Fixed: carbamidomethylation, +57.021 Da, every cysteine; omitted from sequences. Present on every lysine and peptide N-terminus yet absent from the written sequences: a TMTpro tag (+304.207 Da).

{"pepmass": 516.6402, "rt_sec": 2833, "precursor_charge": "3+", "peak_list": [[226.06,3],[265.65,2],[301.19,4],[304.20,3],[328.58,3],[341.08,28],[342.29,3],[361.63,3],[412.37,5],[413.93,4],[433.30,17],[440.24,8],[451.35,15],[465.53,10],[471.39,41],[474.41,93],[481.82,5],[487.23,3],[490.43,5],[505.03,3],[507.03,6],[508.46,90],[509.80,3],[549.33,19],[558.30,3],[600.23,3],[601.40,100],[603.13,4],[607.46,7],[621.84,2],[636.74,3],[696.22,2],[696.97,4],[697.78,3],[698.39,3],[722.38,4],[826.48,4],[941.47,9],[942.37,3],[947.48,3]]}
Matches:
1) QPAPQDVGK (prob. 99%)
Chemical formula: C56[13C]14H116N14[15N]4O20
Precursor error: +1.5 ppm
Matched intensity: 82%
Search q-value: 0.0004
Source protein: S-arrestin (Sag, P20443)
Position in protein: 134-142
Measured neutral mass: 1546.899 Da
Cleavage: one end was not made by the enzyme
Order not fixed by the main ion series: none
Matched peaks: [(451.35, "y1+"), (508.46, "y2+"), (607.46, "y3+"), (304.20, "y3++"), (722.38, "y4+"), (947.48, "y6+"), (474.41, "y6++"), (509.80, "y7++"), (558.30, "y8++"), (433.30, "b1+"), (601.40, "b3+"), (698.39, "b4+"), (826.48, "b5+"), (413.93, "b5++"), (941.47, "b6+"), (471.39, "b6++"), (490.43, "y2-H2O+"), (465.53, "y6-H2O++"), (549.33, "b8++ or y8-H2O++"), (942.37, "b6+ isotope")]

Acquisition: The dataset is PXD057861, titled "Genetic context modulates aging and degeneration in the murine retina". The biological material was derived from Mus musculus. Sample conditions: material: retina; mixed conditions: nine mouse strains at 4, 12 and 18 months, both sexes, plus pooled carrier channel. Protease used: trypsin. Peptides were fragmented with CID and the spectra were recorded on Orbitrap Eclipse. Fragment tolerance: 0.5 m/z.